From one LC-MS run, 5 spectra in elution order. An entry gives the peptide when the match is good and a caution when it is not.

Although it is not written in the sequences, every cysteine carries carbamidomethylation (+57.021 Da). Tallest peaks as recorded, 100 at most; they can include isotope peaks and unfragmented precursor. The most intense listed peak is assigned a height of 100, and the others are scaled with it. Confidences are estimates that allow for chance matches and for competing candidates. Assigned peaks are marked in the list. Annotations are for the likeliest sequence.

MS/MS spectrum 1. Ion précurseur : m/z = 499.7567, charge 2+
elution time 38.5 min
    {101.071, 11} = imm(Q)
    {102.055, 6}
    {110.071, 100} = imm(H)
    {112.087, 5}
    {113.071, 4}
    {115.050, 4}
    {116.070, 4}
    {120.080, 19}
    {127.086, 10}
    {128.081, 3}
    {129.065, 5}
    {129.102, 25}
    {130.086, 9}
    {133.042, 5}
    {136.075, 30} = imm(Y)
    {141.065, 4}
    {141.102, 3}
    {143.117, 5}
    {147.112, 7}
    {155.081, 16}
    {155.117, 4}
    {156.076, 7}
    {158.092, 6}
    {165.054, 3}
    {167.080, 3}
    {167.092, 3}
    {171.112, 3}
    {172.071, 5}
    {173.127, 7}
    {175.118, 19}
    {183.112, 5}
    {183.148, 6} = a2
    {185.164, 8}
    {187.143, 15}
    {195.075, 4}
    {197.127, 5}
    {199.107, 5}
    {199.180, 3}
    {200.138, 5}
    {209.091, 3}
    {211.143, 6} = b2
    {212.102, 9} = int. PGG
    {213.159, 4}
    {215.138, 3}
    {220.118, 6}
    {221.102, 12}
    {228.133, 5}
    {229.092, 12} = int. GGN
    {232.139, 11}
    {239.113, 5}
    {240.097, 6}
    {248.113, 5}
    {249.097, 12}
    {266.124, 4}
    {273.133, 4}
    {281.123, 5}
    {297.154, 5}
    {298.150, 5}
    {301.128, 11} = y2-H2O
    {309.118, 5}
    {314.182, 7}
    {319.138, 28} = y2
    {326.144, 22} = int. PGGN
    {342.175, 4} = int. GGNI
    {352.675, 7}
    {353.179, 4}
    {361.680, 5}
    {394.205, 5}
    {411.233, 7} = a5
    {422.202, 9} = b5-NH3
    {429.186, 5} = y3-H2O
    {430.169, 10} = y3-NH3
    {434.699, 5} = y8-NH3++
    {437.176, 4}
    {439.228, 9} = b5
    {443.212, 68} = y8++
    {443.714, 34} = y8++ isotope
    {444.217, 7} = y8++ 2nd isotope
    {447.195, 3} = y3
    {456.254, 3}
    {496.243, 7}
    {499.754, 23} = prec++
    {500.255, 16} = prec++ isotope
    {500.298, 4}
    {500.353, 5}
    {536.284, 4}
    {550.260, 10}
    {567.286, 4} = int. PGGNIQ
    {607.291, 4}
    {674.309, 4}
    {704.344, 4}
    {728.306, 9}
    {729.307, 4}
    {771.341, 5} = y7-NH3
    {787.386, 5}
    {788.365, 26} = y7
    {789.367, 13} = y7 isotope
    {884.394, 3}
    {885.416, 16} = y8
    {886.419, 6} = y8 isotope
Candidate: IPGGNIQHY (very high, 98%)
Modified residues: none
Intensity explained: 53%
From protein: Protein argonaute-1 (Bm4213, A0A0K0JDP1)
Observed mass: 997.499 Da

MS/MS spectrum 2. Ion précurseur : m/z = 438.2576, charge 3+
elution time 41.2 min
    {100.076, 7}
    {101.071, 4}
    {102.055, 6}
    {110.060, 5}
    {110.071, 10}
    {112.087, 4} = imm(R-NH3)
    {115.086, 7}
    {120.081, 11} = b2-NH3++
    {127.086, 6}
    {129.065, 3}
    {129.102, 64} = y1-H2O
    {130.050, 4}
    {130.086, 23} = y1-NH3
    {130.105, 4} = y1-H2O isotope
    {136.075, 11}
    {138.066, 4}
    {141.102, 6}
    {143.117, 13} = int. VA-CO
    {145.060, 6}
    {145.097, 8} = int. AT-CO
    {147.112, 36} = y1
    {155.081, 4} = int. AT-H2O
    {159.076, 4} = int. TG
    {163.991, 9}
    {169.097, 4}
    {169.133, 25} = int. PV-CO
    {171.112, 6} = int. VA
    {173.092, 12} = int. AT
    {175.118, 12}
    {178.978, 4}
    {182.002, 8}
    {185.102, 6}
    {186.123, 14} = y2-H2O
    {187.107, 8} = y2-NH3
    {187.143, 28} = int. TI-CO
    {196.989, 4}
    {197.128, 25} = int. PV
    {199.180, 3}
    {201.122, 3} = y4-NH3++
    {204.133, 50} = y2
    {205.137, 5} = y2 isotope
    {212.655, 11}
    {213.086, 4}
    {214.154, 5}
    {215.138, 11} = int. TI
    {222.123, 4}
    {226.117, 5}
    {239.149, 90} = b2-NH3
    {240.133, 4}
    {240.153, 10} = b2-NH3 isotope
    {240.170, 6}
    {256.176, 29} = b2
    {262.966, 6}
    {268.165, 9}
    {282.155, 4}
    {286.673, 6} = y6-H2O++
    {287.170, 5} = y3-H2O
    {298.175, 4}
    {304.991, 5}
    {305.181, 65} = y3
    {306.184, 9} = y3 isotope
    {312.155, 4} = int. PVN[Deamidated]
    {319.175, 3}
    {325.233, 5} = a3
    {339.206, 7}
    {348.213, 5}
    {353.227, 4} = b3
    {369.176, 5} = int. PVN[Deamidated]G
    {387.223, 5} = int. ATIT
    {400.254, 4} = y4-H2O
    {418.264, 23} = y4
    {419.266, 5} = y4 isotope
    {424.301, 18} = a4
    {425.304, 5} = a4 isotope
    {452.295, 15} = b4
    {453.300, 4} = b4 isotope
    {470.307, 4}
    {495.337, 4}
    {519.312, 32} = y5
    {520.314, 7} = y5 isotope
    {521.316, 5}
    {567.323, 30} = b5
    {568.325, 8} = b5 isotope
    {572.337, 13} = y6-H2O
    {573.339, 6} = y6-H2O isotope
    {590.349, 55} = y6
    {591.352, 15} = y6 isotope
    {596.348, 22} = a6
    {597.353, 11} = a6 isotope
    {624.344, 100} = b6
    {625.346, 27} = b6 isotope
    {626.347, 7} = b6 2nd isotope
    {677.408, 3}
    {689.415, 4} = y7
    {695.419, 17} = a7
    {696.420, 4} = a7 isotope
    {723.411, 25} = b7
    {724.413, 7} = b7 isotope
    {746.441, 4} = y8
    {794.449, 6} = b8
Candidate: VRPVN[Deamidated]GVATITGK (very high, 99%)
Modified residues: deamidation on N5
Intensity explained: 82%
From protein: Dihydrolipoyl dehydrogenase (bma-dld-1, A0A0H5SDW3)
Observed mass: 1311.751 Da

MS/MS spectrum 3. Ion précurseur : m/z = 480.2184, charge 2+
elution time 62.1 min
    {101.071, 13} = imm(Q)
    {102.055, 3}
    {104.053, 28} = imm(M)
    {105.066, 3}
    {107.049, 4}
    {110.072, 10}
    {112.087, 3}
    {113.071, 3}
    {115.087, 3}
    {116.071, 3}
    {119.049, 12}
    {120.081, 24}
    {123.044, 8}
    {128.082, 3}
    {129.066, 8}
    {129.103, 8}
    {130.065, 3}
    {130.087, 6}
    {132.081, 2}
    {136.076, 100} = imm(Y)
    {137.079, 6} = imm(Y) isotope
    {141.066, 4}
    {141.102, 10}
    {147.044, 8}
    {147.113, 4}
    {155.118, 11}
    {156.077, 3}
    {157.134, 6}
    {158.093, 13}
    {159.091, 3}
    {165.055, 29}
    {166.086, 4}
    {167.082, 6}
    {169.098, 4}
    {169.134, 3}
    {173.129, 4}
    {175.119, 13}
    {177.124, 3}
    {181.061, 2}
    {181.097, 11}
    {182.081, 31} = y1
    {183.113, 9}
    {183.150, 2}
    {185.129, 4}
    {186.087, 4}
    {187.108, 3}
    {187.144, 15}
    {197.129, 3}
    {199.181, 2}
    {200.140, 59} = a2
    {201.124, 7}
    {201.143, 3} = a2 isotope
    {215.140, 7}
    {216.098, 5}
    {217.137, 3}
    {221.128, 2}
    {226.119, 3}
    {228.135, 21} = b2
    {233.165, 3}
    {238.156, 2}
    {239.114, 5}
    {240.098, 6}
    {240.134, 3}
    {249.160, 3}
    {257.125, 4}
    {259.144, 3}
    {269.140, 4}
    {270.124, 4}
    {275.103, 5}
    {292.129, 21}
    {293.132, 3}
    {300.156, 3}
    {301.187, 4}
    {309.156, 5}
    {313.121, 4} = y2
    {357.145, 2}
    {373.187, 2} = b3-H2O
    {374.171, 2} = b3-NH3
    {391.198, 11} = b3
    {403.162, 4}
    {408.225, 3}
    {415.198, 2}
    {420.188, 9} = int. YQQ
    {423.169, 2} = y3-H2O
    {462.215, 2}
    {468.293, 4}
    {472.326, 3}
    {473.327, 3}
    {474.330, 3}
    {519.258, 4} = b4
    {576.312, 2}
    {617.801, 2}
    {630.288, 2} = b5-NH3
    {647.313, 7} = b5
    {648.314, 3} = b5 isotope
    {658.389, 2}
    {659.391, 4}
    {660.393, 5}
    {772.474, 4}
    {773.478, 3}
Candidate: NIYQQMY (low, 55%); else something unlisted (low, 45%)
Observed mass: 958.422 Da

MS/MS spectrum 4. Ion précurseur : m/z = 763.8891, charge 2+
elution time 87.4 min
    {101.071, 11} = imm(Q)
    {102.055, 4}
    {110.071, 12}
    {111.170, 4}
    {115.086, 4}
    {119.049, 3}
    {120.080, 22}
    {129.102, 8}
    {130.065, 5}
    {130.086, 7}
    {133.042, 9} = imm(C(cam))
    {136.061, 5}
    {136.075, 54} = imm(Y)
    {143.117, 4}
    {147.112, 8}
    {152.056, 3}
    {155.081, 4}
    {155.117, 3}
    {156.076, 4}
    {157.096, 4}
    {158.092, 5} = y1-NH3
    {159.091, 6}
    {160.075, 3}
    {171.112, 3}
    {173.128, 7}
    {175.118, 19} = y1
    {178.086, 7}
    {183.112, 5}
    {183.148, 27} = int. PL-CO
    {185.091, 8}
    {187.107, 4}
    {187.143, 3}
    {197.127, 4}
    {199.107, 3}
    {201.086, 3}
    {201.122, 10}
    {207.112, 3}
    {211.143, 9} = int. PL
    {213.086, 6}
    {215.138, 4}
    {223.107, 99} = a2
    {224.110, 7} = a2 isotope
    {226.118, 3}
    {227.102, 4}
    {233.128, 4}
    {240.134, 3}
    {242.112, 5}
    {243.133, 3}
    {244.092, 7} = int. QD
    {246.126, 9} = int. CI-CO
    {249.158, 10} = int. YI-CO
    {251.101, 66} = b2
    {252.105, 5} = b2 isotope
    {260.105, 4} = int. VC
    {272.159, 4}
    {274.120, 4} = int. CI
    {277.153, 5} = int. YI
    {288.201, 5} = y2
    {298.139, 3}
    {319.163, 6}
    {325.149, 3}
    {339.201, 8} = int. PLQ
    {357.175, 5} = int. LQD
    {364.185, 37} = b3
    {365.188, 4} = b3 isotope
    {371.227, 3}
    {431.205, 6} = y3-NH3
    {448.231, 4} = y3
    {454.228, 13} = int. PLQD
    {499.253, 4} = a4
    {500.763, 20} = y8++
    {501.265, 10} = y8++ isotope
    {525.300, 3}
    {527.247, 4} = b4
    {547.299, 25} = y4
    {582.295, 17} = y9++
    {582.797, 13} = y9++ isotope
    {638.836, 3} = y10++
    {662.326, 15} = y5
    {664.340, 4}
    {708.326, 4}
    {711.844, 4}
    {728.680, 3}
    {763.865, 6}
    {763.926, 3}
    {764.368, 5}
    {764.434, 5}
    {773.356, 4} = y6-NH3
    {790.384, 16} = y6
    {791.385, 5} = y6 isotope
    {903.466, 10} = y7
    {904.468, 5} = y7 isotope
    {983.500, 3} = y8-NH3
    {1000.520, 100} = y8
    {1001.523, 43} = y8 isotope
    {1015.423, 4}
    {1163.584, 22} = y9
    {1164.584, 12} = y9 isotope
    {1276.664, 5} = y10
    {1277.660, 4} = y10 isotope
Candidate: SYIYPLQDVCIR (very high, 99%)
Modified residues: only the fixed ones
Intensity explained: 74%
From protein: Small ribosomal subunit protein eS1 (Bma-rps-1, A8PJ38)
Observed mass: 1525.764 Da

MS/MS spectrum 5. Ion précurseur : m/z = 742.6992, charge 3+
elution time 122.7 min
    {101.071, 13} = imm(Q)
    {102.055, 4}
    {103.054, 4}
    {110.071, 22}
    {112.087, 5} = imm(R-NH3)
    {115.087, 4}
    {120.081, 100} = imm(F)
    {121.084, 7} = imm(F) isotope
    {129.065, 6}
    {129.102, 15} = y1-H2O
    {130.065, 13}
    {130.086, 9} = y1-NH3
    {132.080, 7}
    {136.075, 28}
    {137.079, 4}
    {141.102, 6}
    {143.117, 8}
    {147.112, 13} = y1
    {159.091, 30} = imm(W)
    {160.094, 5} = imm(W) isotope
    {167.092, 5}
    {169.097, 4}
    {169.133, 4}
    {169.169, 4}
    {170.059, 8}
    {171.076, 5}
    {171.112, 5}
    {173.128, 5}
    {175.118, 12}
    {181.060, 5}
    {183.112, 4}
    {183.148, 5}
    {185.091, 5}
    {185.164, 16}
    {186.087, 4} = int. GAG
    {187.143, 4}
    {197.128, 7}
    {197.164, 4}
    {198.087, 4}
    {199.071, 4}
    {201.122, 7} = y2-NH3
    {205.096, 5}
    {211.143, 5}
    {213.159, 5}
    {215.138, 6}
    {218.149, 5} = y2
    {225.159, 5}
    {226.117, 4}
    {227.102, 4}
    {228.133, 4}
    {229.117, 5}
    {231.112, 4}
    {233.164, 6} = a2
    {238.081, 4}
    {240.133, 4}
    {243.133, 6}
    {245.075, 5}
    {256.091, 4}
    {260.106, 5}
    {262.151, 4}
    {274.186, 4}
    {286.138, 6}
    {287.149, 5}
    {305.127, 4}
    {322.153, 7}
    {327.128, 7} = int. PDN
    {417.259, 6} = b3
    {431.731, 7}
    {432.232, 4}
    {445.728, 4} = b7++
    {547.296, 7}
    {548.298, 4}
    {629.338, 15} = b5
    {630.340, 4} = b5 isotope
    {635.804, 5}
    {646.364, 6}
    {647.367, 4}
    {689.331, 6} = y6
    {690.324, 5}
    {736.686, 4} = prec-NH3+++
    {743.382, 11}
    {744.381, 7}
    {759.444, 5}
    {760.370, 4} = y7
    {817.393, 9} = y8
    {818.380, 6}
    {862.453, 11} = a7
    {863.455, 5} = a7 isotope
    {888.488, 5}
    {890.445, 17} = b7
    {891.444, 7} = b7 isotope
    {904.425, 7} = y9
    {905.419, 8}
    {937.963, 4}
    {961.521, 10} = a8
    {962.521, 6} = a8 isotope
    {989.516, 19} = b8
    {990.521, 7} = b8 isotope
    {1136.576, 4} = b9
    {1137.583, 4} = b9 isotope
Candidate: LFRPDNFVFGQSGAGNNWAK via the M+1 peak (high, 90%)
Modified residues: none
Intensity explained: 48%
Observed mass: 2225.076 Da (M+1 peak)

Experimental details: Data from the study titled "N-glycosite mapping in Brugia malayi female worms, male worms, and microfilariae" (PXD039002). Sample organism: Brugia malayi. Sample details: material: microfilariae; time: microfilariae; treatment: PNGase F deglycosylation in 18O water; extract: total tryptic peptides (no enrichment). The protein sample was treated with trypsin for digestion. The measurements used Q Exactive as the mass spectrometer and HCD for fragmentation.